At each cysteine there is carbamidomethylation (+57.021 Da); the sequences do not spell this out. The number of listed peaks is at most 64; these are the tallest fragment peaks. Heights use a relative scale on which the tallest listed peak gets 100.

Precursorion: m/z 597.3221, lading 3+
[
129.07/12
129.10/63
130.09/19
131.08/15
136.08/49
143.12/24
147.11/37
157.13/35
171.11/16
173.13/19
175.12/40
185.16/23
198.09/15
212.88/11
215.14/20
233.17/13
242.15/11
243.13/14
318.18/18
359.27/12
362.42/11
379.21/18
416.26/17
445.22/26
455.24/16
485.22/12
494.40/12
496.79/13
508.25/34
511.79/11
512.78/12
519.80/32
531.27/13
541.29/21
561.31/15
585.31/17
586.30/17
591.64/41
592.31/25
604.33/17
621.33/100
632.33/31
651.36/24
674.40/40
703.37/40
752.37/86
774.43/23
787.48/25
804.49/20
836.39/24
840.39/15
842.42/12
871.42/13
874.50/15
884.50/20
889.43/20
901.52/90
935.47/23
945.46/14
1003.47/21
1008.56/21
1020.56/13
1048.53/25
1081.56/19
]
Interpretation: QRLYLLNHMLEGFR, very high, 99%
Modifications: none
Chemical formula: C81H128N24O20S
Explained intensity: 46%
Cleavages seen: 9 of 13
Protein match: Oligopeptidase F (BATR1942_03410, A0ABM5LV82)
Location: 507-520
Protein's organism: Bacillus atrophaeus
Precursor neutral mass: 1788.944 Da
Annotation:
imm(Y) 136.08
y1 175.12
LE-CO internal 215.14
LE internal 243.13
y3 379.21
y7++ 445.22
y4 508.25
b8++ 519.80
b4 561.31
b9++ 585.31
p-NH3+++ 591.64
y5 621.33
b5 674.40
y6 752.37
b6 787.48
y7-H2O 871.42
b7-NH3 884.50
y7 889.43
b7 901.52
y8 1003.47
b8-H2O 1020.56

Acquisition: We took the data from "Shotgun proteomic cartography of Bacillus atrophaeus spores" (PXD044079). The sample was prepared from Bacillus atrophaeus ATCC 9372. Experimental condition: strain: ATCC 9372; material: spores; extract: SDS-PAGE single band, trypsin digest. Enzyme used for proteolysis: trypsin. MS used: Q Exactive HF.